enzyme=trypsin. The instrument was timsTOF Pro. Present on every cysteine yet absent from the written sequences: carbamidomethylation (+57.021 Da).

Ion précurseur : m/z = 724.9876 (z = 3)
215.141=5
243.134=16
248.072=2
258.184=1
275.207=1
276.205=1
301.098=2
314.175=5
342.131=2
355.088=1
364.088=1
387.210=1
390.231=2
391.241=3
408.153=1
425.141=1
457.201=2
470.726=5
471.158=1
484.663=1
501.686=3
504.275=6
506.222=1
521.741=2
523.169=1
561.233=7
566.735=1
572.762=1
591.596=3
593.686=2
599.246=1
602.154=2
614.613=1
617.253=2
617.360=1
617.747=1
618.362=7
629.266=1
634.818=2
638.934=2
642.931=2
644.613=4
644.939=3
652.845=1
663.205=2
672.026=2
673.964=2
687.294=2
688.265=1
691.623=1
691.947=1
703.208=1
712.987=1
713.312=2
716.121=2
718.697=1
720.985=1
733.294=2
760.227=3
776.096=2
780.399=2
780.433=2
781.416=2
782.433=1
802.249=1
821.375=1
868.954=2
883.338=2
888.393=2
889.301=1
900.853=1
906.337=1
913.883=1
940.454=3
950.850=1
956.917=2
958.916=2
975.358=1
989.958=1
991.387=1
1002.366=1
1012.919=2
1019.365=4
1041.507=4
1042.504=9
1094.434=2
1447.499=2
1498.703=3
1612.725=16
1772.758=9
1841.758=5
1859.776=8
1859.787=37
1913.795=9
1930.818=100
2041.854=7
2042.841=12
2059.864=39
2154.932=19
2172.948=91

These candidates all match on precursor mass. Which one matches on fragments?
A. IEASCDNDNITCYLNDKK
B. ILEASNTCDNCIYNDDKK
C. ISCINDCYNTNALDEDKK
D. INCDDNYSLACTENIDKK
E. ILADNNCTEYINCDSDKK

A: IEASCDNDNITCYLNDKK. Matches among the b and y ions: 18 for A, 3 for B, 3 for C, 4 for D and 3 for E.

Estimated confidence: 0.99
Assigned peaks:
- a2+, 215.141
- b2+, 243.134
- internal-SC, 248.072
- y2-NH3+, 258.184
- y2+, 275.207
- b3+, 314.175
- y3+, 390.231
- internal-NDNI, 457.201
- y7++, 470.726
- y4+, 504.275
- internal-YLND, 506.222
- b5+, 561.233
- y5+, 617.360
- y10++, 634.818
- y17+++, 687.294
- y6+, 780.433
- y7+, 940.454
- y16-H2O++, 956.917
- b9+, 1019.365
- y8+, 1041.507
- y13+, 1612.725
- y14+, 1772.758
- y15-H2O+, 1841.758
- y15+, 1859.787
- y16-NH3+, 1913.795
- y16+, 1930.818
- y17-H2O+, 2041.854
- y17-NH3+, 2042.841
- y17+, 2059.864
- precursor+, 2172.948